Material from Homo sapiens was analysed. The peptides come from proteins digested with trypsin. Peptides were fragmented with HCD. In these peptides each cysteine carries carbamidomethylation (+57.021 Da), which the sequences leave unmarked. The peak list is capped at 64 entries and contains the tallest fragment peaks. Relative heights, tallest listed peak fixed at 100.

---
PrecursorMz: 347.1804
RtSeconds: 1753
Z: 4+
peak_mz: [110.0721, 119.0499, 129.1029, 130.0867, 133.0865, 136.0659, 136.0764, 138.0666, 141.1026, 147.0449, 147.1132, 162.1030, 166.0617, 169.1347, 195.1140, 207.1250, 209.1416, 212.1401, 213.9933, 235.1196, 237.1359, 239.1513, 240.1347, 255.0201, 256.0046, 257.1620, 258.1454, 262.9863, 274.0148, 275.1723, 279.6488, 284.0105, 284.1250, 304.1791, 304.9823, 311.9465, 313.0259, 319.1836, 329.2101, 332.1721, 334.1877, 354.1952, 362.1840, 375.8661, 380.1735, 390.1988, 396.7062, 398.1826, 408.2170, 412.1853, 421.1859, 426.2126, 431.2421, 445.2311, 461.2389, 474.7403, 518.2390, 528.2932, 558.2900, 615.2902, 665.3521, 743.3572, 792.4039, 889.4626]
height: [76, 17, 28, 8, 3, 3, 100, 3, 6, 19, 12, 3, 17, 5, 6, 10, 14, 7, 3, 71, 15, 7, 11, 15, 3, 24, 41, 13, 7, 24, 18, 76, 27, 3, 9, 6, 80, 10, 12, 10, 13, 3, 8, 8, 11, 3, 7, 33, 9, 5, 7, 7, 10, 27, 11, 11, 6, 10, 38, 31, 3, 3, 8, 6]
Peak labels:
y1 +K: 147.1132
y2 +Q: 275.1723
y3 +D: 390.1988
y4 +A: 461.2389
y5 +P: 558.2900
y5 2+: 279.6488
y7 +PH: 792.4039
y7 2+: 396.7062
y8 +P: 889.4626
y8 2+: 445.2311
y10 3+ +HV: 375.8661
y11 3+ +P: 408.2170
b3 +YPH: 398.1826
y1-H2O: 129.1029
y1-NH3: 130.0867
y2-H2O: 257.1620
y2-NH3: 258.1454
b3-H2O: 380.1735
internal PP: 195.1140
internal PH-CO: 207.1250
internal HV-CO: 209.1416
internal PH: 235.1196
internal HV: 237.1359
internal PAD: 284.1250
internal PPH: 332.1721
internal PHV: 334.1877
internal PADQ: 412.1853
internal HPAD: 421.1859
internal PHVP: 431.2421
internal PHPAD: 518.2390
internal PHVPP: 528.2932
internal PPHPAD: 615.2902
internal PHVPPH: 665.3521
Imm-H: 110.0721
Imm-Y: 136.0764
Rank 1: YPHVPPHPADQK
Confidence: 99%
PTMs: none
Chemical formula: C64H92N18O17
Theoretical neutral mass: 1384.6888 Da
Precursor error: +2.7 ppm
Intensity explained: 66%
Source protein: 1-phosphatidylinositol 3-phosphate 5-kinase (PIKFYVE, Q9Y2I7)
Location: 534-545
Measured neutral mass: 1384.692 Da